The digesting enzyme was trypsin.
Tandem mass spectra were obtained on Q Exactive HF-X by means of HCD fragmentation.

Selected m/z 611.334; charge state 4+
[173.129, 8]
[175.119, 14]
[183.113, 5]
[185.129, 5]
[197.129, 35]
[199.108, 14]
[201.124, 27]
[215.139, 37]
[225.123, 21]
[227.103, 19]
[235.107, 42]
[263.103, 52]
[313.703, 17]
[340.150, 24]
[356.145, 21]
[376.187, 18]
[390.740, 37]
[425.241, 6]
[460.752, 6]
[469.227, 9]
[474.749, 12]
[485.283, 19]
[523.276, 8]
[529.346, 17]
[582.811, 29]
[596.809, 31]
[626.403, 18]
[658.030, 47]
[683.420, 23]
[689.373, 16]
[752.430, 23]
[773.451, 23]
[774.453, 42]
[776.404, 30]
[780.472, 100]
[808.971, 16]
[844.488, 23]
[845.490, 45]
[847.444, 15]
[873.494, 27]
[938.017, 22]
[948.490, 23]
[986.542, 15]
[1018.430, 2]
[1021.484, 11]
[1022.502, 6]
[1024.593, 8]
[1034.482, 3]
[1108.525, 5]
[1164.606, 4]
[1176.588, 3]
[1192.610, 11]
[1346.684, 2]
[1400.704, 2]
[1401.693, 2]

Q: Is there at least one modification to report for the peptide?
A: The answer is no.

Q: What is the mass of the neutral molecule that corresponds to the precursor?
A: In daltons, 2441.307, from (m/z − 1.00728) × 4.

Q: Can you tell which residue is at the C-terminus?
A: It is arginine (R).

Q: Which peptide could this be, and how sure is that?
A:
- ELDLPEELVSRHPFPGPGLAIR, 99%

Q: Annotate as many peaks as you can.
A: 175.119: y1, 529.346: y5, 626.403: y6, 313.703: y6(2+), 683.420: y7, 780.472: y8, 390.740: y8(2+), 1024.593: y10, 752.430: y14(2+), 808.971: y15(2+), 873.494: y16(2+), 938.017: y17(2+), 986.542: y18(2+), 658.030: y18(3+), 225.123: b2-H2O, 340.150: b3-H2O, 1400.704: b12-H2O, 1401.693: b12-NH3, 948.490: b17-H2O(2+), 215.139: a2, 185.129: internal-LA, 199.108: internal-PE-CO, 227.103: internal-PE, 356.145: internal-PEE, 469.227: internal-LPEE